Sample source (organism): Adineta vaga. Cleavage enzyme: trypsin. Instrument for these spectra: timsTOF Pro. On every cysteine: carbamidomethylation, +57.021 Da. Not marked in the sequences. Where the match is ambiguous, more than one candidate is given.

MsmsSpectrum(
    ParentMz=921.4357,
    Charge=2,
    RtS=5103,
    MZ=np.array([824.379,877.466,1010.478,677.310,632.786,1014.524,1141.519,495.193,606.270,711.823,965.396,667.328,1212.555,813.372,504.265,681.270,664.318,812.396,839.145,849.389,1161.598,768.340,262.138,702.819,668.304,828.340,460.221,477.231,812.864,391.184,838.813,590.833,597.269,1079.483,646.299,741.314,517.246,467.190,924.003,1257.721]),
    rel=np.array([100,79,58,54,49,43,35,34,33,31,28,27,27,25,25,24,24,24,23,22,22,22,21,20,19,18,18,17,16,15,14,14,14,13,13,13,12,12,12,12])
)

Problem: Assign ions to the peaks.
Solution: 877.466 y7; 1014.524 y8; 495.193 b4; 965.396 b7; 667.328 y5; 504.265 y4; 681.270 b5; 812.396 y12++; 1161.598 y9; 262.138 y2; 828.340 b6; 391.184 y3

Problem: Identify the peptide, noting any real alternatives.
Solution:
#1 SMFEWFHPLYLEDK (confidence 0.99)

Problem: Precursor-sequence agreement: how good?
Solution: Calc. m/z 921.4320, error +4.0 ppm.